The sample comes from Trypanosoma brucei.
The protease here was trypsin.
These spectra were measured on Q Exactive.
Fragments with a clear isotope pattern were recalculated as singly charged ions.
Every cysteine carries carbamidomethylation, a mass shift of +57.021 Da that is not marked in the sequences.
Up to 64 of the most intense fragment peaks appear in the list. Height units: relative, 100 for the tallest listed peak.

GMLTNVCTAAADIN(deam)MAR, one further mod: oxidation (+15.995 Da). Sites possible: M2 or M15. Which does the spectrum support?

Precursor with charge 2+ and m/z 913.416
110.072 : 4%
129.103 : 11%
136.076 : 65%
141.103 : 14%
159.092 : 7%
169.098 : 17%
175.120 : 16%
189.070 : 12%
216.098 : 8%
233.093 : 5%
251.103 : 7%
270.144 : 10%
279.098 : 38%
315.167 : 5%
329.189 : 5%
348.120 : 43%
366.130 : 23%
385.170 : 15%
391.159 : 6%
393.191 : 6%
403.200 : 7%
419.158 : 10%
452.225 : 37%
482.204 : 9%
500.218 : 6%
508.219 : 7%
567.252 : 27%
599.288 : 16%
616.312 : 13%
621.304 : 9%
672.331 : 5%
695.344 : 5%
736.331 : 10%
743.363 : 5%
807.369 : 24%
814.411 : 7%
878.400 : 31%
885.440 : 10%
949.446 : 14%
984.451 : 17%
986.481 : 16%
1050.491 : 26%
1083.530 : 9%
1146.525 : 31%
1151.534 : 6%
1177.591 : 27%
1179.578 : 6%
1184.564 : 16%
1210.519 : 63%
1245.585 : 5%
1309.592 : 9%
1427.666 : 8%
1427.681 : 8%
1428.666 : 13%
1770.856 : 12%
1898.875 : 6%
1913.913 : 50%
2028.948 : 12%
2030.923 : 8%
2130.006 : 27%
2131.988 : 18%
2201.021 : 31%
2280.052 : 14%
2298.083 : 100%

The modification must be on M15, not on M2, to fit y_8 at 878.400, y_10 at 1050.491 and y_11 at 1210.519. The peptide is GMLTNVCTAAADIN(deam)M(ox)AR, with the modification on M15.

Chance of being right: 99%
Annotation:
ion	m/z
y_1	175.120
b_2	189.070
TNV internal	315.167
y_3	393.191
b_4	403.200
b_5-NH3	500.218
y_4	508.219
b_6-NH3	599.288
b_6	616.312
y_5	621.304
y_6-CH4SO	672.331
y_6	736.331
y_7	807.369
y_8-CH4SO	814.411
y_8	878.400
y_9-CH4SO	885.440
y_9	949.446
y_10	1050.491
y_11-CH4SO	1146.525
y_11	1210.519
y_12-CH4SO	1245.585
y_12	1309.592